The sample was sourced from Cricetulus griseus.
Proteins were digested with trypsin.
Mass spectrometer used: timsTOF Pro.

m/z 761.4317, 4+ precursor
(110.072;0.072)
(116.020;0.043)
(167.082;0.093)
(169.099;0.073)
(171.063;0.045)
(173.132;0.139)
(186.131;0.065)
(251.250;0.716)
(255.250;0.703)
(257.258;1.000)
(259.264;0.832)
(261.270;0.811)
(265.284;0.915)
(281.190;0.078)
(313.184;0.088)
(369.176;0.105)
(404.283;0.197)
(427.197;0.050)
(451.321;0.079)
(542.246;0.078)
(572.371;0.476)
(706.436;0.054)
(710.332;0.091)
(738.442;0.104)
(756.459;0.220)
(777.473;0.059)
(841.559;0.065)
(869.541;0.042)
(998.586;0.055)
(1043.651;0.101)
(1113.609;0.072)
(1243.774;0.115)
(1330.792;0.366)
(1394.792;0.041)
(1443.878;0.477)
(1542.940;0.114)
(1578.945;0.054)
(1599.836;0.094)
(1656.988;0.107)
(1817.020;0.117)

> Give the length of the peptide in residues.
Residues: 19.

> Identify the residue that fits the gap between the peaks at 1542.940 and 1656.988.
Between the peaks lies a gap of 114.048, matching asparagine (N), for which the residue mass is 114.043.

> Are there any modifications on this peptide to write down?
Yes, as follows: a TMTpro tag on the N-terminus, carbamidomethylation on C10, carbamidomethylation on C17, a TMTpro tag on K18 and a TMTpro tag on K19.

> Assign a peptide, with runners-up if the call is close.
{"(tmtpro)-VPAPSIEDIC(cam)NVLSTVC(cam)K(tmtpro)K(tmtpro)": "firm, 99%"}

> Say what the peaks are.
y7 = 1443.878 | b3 = 572.371 | y6 = 1330.792 | b5 = 756.459 | b1 = 404.283 | y10 = 1817.020 | y5 = 1243.774 | y8 = 1542.940 | y9 = 1656.988 | b5-H2O = 738.442 | y3 = 1043.651 | b12 = 1599.836 | y1 = 451.321 | int PSIED = 542.246 | b8 = 1113.609 | b7 = 998.586 | b6 = 869.541

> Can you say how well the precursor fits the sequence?
A theoretical m/z of 761.4342 puts the error at -3.2 ppm.

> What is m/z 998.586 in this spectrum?
m/z 998.586: b7, the first 7 residues (VPAPSIE), charge 1+.

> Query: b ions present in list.
b1, b3, b5, b6, b7, b8 and b12.

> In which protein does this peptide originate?
Replication factor C subunit 3 (Rfc3, A0A061I1V0), residues 184 to 202; it is shared, with other genes numbering 2.